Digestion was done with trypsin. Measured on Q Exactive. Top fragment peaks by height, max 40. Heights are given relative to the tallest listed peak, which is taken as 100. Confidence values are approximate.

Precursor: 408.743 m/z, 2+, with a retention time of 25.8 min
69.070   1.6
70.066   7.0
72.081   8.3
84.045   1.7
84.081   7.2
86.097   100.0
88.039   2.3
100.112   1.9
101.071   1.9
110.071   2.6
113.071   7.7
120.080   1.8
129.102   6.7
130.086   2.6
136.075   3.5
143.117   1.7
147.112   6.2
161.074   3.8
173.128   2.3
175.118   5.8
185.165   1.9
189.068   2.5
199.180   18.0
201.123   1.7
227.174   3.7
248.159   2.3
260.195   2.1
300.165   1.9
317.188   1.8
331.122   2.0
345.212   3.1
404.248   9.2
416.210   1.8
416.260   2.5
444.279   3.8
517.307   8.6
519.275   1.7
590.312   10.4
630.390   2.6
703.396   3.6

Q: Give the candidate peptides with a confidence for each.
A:
#1 LLADSGLK - 99%

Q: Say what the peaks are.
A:
m/z 147.112: y1
m/z 260.195: y2
m/z 404.248: y4
m/z 519.275: y5
m/z 590.312: y6
m/z 703.396: y7
m/z 227.174: b2
m/z 129.102: y1-H2O
m/z 130.086: y1-NH3
m/z 199.180: a2
m/z 331.122: int ADSG
m/z 84.081: imm K-NH3
m/z 86.097: imm L/I
m/z 88.039: imm D

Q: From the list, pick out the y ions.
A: y1, y2, y4, y5, y6 and y7.

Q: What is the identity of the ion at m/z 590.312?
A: The peak at m/z 590.312 belongs to y6, i.e. the last 6 residues (ADSGLK), charge 1+.